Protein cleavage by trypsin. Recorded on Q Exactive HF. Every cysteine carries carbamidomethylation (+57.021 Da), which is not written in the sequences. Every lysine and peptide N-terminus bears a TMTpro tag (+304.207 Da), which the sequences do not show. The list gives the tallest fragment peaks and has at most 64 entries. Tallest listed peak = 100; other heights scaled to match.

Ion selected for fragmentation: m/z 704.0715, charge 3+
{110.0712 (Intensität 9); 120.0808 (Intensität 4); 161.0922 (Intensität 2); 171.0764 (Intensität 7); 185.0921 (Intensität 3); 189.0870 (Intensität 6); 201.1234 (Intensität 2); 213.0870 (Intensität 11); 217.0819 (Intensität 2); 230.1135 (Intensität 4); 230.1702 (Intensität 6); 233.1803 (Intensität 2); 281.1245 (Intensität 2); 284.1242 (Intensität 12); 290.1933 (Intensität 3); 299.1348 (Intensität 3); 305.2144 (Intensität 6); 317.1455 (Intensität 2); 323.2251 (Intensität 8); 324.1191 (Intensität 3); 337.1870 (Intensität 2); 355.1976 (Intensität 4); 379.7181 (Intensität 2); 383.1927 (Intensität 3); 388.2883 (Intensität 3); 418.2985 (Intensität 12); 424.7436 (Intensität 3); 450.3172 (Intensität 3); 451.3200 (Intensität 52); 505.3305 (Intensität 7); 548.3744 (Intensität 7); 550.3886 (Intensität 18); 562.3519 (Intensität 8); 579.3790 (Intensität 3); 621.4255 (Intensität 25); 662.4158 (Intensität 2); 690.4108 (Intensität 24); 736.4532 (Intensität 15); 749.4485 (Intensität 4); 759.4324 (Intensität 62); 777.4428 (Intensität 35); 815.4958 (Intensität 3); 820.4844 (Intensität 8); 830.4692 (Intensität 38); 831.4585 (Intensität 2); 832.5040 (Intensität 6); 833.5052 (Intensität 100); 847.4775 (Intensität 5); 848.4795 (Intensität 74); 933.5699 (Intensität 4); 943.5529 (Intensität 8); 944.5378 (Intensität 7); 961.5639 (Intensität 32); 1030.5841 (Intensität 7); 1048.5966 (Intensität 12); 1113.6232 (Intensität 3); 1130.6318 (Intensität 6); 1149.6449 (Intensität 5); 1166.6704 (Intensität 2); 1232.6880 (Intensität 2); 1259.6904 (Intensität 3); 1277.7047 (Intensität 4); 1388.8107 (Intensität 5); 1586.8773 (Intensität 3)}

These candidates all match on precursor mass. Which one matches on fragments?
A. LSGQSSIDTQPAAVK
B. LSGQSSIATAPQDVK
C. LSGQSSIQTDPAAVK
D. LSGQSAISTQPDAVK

D, sequence LSGQSAISTQPDAVK.

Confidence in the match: 99%
Assignments: 833.5052: y5; 848.4795: b6; 759.4324: b5-H2O; 451.3200: y1; 830.4692: b6-H2O; 777.4428: b5; 961.5639: b7; 621.4255: y3; 690.4108: b4; 550.3886: y2; 736.4532: y4; 418.2985: b1; 1048.5966: b8; 284.1242: int PDA; 213.0870: int PD; 820.4844: a6; 943.5529: b7-H2O; 562.3519: b3; 171.0764: int ST-H2O; 505.3305: b2; 1030.5841: b8-H2O; 944.5378: b7-NH3; 189.0870: int ST; 305.2144: tag ion; 1149.6449: b9; 749.4485: a5; 1277.7047: b10; 230.1135: int TQ; 933.5699: a7; 185.0921: int PD-CO; 299.1348: int STQ-H2O; 815.4958: y5-H2O; 383.1927: int PDAV; 1259.6904: b10-H2O; 201.1234: int IS; 317.1455: int STQ; 662.4158: a4; 161.0922: int ST-CO; 831.4585: b6-NH3